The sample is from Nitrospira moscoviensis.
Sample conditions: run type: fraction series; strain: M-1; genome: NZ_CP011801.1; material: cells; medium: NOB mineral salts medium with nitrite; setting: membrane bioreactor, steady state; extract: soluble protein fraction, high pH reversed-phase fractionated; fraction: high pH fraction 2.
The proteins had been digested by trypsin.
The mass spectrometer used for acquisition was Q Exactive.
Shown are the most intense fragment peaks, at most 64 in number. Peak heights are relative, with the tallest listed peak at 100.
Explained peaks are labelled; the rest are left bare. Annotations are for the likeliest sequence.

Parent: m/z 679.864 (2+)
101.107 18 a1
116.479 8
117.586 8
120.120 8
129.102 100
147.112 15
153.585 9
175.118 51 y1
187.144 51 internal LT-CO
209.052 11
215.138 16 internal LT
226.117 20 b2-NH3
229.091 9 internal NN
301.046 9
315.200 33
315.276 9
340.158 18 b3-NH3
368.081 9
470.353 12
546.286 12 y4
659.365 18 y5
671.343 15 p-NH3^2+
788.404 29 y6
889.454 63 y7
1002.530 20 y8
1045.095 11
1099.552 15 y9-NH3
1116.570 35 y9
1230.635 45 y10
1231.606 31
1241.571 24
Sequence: KNNLTELELER, 99%
Mods: none
Protein match: Biotin carboxyl carrier protein of acetyl-CoA carboxylase (accB, A0A0K2GC14)
Residues: 50-60
Measured neutral mass: 1357.713 Da
Order not shown by the fragments: E8-E10